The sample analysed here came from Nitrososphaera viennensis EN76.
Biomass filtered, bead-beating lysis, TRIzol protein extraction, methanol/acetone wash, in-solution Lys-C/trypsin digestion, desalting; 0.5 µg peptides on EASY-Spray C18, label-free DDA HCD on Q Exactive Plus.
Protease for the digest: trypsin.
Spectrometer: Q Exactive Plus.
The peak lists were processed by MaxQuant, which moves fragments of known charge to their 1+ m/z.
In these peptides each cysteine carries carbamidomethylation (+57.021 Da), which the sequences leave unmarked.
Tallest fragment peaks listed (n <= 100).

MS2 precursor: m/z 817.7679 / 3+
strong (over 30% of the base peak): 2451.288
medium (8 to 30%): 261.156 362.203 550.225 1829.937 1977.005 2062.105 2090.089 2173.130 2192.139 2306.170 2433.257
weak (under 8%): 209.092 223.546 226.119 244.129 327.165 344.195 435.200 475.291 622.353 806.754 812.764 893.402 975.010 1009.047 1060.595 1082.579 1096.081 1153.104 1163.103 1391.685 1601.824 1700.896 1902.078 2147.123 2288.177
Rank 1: RYDDTIETQLRPLVEFLTNK (prob. 99%)
Monoisotopic mass: 2450.2805 Da
Mass error: +0.5 ppm
Intensity explained: 81%
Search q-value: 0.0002
Protein match: Uncharacterized protein (NVIE_023740, A0A060HN80)
Location: 74-93
What each peak is:
261.16: y2
362.20: y3
475.29: y4
622.35: y5
1060.60: y9
1902.08: y16
1009.05: y17^2
435.20: b3
550.23: b4
893.40: b7
1391.69: b11
1601.82: b13
1700.90: b14
1829.94: b15
1977.01: b16
2090.09: b17
1096.08: b18^2
1153.10: b19^2
244.13: y2-NH3
344.20: y3-H2O
2173.13: b18-H2O
2288.18: b19-NH3
2062.11: a17
2451.29: precursor